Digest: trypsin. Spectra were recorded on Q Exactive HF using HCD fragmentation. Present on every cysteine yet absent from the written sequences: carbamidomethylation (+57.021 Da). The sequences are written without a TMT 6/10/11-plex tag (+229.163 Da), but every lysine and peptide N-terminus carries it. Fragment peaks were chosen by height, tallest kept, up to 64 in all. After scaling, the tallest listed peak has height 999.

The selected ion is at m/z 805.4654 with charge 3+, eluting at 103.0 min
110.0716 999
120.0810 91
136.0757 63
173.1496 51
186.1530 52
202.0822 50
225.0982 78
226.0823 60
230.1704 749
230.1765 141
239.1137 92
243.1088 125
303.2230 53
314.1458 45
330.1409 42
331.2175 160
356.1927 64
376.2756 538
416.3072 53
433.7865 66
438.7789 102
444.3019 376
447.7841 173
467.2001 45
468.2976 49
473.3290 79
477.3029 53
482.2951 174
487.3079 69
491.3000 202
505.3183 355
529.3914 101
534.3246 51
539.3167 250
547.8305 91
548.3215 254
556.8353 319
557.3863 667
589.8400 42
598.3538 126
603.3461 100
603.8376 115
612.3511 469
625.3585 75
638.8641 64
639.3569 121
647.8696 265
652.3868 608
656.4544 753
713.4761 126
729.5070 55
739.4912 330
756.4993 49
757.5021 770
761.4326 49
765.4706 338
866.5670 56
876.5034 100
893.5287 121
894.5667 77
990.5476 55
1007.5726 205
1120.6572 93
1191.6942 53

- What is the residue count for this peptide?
  It contains 17 residues.

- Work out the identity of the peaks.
  y1 +K (376.28) | y2 +E (505.32) | y3 +F (652.39) | y4 +L (765.47) | y5 +Q (893.53) | y6 +N (1007.57) | y7 +L (1120.66) | y8 +A (1191.69) | b1 +T (331.22) | b2 +L (444.30) | b3 +I (557.39) | b4 +V (656.45) | b5 +T (757.50) | b6 +H (894.57) | b6++ (447.78) | b7++ +S (491.30) | b8++ +N (548.32) | b9++ +Q (612.35) | b10++ +A (647.87) | b12++ +LN (761.43) | y2-H2O (487.31) | y5-NH3 (876.50) | y6-NH3 (990.55) | b5-H2O (739.49) | b6-H2O++ (438.78) | b7-H2O++ (482.30) | b8-H2O++ (539.32) | b9-H2O++ (603.35) | b9-NH3++ (603.84) | b10-H2O++ (638.86) | b10-NH3++ (639.36) | a1 (303.22) | a2 (416.31) | a3 (529.39) | a5 (729.51) | a6 (866.57) | SN internal (202.08) | HS internal (225.10) | TH internal (239.11) | NQ internal (243.11) | NQA internal (314.15) | SNQ internal (330.14) | LNQ internal (356.19) | HSNQ internal (467.20) | imm H (110.07) | imm F (120.08) | cleaved tag (230.17)

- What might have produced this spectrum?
  TLIVTHSNQALNQLFEK, probability 99%

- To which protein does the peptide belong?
  RNA helicase aquarius (AQR, O60306), residues 849 to 865.

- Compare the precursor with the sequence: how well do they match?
  Since the calculated m/z is 805.4651, the error works out to +0.4 ppm.